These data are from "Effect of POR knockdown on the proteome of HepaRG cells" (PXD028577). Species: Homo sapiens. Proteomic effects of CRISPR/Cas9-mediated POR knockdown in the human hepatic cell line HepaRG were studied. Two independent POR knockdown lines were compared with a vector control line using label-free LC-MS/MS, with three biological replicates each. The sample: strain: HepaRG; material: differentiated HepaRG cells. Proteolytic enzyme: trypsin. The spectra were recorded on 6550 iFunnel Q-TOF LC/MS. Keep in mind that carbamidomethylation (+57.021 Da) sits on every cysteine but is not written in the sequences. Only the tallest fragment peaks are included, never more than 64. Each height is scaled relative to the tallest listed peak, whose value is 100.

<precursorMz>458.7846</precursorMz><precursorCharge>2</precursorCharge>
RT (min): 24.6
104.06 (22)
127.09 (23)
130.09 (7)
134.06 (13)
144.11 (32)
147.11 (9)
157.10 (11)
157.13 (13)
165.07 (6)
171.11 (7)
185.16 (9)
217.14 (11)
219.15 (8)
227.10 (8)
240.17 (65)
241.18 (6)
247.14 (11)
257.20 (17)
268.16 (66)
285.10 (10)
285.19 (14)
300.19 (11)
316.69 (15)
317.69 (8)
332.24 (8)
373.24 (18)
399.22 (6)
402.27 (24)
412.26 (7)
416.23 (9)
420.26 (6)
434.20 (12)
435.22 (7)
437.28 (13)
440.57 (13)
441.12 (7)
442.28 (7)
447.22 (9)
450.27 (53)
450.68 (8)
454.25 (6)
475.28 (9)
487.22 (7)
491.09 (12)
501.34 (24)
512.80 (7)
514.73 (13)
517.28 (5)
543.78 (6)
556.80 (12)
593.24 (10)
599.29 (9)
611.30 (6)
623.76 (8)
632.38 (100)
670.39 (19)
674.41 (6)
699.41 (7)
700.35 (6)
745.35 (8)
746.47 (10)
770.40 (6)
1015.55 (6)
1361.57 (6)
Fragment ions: y(6) (632.38), b(2)-NH3 (268.16), precursor-NH3 2+ (450.27), a(1) (144.11), y(5) (501.34), y(4) (402.27), y(7) 2+ (373.24), a(2) (257.20), y(6) 2+ (316.69), b(2) (285.19), y(1) (147.11), b(3) (416.23), y(1)-NH3 (130.09), int VA (171.11)
Possible identities:
* K[Carbamyl]LMVALAK	0.85
Monoisotopic mass: 915.5576 Da | Mass error: -3.2 ppm | Backbone bonds with an ion: 5 of 7 | Order taken from the database: A5-A7